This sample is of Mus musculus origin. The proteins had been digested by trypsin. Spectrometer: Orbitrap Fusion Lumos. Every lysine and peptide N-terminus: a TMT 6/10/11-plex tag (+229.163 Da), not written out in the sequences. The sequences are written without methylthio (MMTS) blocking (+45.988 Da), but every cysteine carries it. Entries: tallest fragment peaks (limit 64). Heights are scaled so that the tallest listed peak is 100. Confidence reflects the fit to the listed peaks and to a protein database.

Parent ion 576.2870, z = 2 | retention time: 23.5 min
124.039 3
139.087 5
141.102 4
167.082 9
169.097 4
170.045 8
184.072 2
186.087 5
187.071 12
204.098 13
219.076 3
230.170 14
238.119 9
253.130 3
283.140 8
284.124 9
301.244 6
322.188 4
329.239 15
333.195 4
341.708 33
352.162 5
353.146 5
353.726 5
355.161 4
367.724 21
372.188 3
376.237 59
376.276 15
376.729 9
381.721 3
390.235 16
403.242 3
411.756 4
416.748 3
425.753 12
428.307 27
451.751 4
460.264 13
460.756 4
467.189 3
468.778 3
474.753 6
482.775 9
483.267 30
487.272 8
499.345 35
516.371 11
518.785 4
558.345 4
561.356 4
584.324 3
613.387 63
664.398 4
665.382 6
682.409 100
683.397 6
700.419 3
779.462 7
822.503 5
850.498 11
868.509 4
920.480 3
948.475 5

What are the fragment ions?
204.098 (y2+ +NA) | 372.188 (y4+ +PA) | 329.239 (b1+ +V) | 428.307 (b2+ +V) | 499.345 (b3+ +A) | 613.387 (b4+ +N) | 948.475 (b7+ +S(ph)PA) | 186.087 (y2-H2O+) | 187.071 (y2-NH3+) | 355.161 (y4-NH3+) | 682.409 (b5-H3PO4+) | 779.462 (b6-H3PO4+) | 850.498 (b7-H3PO4+) | 301.244 (a1+) | 920.480 (a7+) | 141.102 (int PA-CO) | 169.097 (int PA) | 283.140 (int PAN) | 230.170 (whole tag)

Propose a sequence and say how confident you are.
VVANS(ph)PANA
How sure: very high

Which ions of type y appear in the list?
y2 and y4.